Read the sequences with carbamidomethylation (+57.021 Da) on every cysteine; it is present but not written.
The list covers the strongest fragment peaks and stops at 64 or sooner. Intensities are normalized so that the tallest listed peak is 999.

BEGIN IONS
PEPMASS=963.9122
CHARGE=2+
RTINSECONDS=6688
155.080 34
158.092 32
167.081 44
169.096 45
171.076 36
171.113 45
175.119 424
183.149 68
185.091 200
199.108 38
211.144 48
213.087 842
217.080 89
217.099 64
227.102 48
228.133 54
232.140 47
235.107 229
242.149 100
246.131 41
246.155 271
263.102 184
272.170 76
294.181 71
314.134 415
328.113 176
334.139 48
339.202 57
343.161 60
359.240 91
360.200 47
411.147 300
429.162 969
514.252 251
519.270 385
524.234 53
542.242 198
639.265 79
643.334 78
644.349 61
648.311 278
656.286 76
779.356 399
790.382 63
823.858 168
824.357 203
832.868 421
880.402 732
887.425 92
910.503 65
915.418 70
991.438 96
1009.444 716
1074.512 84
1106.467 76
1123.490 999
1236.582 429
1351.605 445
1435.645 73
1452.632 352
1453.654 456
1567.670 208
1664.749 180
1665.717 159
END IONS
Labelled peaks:
m/z 158.09: y1-NH3
m/z 175.12: y1
m/z 185.09: int DP-CO
m/z 213.09: int DP
m/z 217.08: int DT
m/z 228.13: int LN
m/z 235.11: a2
m/z 246.16: y2
m/z 263.10: b2
m/z 314.13: int PDT
m/z 328.11: int DPD
m/z 343.16: int DLN
m/z 359.24: y3
m/z 429.16: int DPDT
m/z 519.27: y4
m/z 542.24: int PDTDL
m/z 648.31: y5
m/z 656.29: int PDTDLN
m/z 779.36: y6
m/z 823.86: y14-H2O^2
m/z 824.36: y14-NH3^2
m/z 832.87: y14^2
m/z 880.40: y7
m/z 991.44: y8-H2O
m/z 1009.44: y8
m/z 1106.47: y9-NH3
m/z 1123.49: y9
m/z 1236.58: y10
m/z 1351.61: y11
m/z 1452.63: y12
m/z 1567.67: y13
m/z 1664.75: y14
Putative IDs:
1. FDPDTDLNETMECLAR 0.99
Modified residues: only the fixed ones
Molecular formula: C79H123N21O31S2
Calculated monoisotopic mass: 1925.8135 Da
Precursor error: -1.9 ppm
Share of listed intensity explained: 79%
From protein: Oxidoreductase, aldo/keto reductase family (SPO0643, Q5LVQ7)
Neutral mass: 1925.810 Da

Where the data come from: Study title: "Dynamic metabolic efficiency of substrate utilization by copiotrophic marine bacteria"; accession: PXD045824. Species listed for the study: Alteromonas macleodii and Ruegeria pomeroyi DSS-3. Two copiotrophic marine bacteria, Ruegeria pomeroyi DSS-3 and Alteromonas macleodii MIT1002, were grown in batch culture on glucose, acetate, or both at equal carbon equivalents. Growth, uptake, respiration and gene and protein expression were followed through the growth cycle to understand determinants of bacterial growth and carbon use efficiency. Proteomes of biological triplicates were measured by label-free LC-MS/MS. Experimental condition: strain: DSS-3; material: cells; medium: acetate. The proteins were cleaved with trypsin. The measurements were made on Orbitrap Fusion.